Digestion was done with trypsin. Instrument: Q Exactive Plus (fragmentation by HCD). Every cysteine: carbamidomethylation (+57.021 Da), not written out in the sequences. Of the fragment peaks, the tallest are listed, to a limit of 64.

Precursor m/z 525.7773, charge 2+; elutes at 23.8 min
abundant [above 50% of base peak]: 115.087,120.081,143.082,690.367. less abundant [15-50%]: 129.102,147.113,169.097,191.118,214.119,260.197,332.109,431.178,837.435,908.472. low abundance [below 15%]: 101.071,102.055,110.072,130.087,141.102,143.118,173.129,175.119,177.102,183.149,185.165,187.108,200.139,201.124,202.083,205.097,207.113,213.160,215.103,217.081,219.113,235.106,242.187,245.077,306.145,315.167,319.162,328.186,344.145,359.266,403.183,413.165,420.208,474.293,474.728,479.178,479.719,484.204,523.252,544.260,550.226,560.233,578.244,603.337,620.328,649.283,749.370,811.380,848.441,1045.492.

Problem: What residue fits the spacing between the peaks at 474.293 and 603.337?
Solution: Difference 129.044, in line with glutamate (E) (residue mass 129.043).

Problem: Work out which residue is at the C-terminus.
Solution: That is lysine (K).

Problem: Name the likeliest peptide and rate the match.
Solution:
1. AAAFSEDVLK | 0.99

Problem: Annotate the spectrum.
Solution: Imm-E = 102.055 | a(2) = 115.087 | Imm-F = 120.081 | y(1)-H2O = 129.102 | y(1)-NH3 = 130.087 | b(2) = 143.082 | y(1) = 147.113 | internal-VL-CO = 185.165 | internal-DV-CO = 187.108 | internal-AF-CO = 191.118 | internal-FS-CO = 207.113 | internal-VL = 213.160 | b(3) = 214.119 | internal-DV = 215.103 | internal-SE = 217.081 | internal-AF = 219.113 | internal-FS = 235.106 | y(2)-H2O = 242.187 | internal-ED = 245.077 | y(2) = 260.197 | internal-AFS = 306.145 | internal-DVL = 328.186 | internal-SED = 332.109 | internal-EDV = 344.145 | y(3) = 359.266 | internal-SEDV = 431.178 | y(4) = 474.293 | internal-FSED = 479.178 | y(5) = 603.337 | y(6) = 690.367 | y(7) = 837.435 | y(8) = 908.472

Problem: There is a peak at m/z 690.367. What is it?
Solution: The peak at m/z 690.367 comes from y(6), that is, the last 6 residues (SEDVLK), charge 1+.

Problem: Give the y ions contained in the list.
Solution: y1, y2, y3, y4, y5, y6, y7 and y8.

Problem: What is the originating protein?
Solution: Periplasmic chaperone PpiD (EDE11_105103, A0ABY2CSN5, Methylomonas methanica), residues 434 to 443; number of other genes with the same peptide: 3.